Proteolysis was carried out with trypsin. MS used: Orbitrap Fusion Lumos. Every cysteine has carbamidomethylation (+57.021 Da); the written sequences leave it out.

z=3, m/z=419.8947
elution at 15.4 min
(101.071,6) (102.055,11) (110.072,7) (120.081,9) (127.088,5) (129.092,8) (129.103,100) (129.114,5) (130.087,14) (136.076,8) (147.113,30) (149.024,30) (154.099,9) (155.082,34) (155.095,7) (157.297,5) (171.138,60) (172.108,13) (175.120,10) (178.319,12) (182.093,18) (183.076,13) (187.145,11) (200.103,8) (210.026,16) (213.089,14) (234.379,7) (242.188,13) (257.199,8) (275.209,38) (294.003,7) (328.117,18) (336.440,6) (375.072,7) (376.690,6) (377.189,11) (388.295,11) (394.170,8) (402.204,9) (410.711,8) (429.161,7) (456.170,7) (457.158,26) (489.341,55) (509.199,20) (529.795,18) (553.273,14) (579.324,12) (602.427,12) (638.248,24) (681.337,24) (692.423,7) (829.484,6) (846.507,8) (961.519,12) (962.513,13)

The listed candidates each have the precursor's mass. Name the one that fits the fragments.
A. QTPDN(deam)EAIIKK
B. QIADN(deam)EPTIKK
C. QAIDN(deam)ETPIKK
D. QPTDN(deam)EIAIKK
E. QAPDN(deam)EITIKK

E, namely QAPDN(deam)EITIKK.

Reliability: 95%
Explained peaks: 147.113 y1 | 275.209 y2 | 388.295 y3 | 489.341 y4 | 602.427 y5 | 846.507 y7 | 961.519 y8 | 529.795 y9^2+ | 200.103 b2 | 129.103 y1-H2O | 130.087 y1-NH3 | 257.199 y2-H2O | 182.093 b2-H2O | 183.076 b2-NH3 | 394.170 b4-H2O | 509.199 b5-H2O | 638.248 b6-H2O | 101.071 a1 | 172.108 a2 | 328.117 PDN(deam) internal | 457.158 PDN(deam)E internal | 102.055 Imm-E